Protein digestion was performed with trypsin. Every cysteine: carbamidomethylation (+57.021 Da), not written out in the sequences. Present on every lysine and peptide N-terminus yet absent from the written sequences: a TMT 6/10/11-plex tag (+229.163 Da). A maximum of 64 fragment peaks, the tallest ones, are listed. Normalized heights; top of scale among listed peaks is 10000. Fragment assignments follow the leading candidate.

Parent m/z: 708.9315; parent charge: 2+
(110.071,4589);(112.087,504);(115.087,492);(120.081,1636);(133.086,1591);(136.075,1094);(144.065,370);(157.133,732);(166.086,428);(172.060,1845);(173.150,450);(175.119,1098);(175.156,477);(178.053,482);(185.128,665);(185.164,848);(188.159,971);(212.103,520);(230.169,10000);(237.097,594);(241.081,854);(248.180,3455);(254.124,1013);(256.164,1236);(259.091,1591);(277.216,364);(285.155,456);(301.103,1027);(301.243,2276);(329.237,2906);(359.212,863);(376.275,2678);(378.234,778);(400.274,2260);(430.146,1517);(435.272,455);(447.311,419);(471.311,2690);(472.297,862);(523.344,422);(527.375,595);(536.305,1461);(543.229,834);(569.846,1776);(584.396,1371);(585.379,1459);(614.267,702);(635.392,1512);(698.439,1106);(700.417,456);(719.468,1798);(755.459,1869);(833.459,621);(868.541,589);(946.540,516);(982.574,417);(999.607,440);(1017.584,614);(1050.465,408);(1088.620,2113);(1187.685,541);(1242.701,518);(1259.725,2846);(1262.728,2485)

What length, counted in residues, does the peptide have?
Peptide length = 11 residues.

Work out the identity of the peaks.
| m/z | ion |
|---|---|
| 166.086 | y_1 |
| 435.272 | y_3 |
| 833.459 | y_7 |
| 946.540 | y_8 |
| 1017.584 | y_9 |
| 1088.620 | y_10 |
| 329.237 | b_1 |
| 400.274 | b_2 |
| 471.311 | b_3 |
| 584.396 | b_4 |
| 698.439 | b_5 |
| 755.459 | b_6 |
| 868.541 | b_7 |
| 982.574 | b_8 |
| 569.846 | b_9++ |
| 536.305 | y_10-NH3++ |
| 301.243 | a_1 |
| 700.417 | p-NH3++ |
| 256.164 | internal AAL |
| 285.155 | internal LNG |
| 112.087 | immonium R-NH3 |
| 120.081 | immonium F |
| 230.169 | tag ion |

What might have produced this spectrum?
1) VAALNGLNRLF: 99%

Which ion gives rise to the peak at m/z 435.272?
m/z: 435.272 | Ion: y_3 | Description: the last 3 residues (RLF), charge 1+

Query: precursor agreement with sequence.
The calculated m/z comes out at 708.9299, for an error of +2.3 ppm.

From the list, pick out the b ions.
b1, b2, b3, b4, b5, b6, b7, b8 and b9.

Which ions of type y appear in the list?
y1, y3, y7, y8, y9 and y10.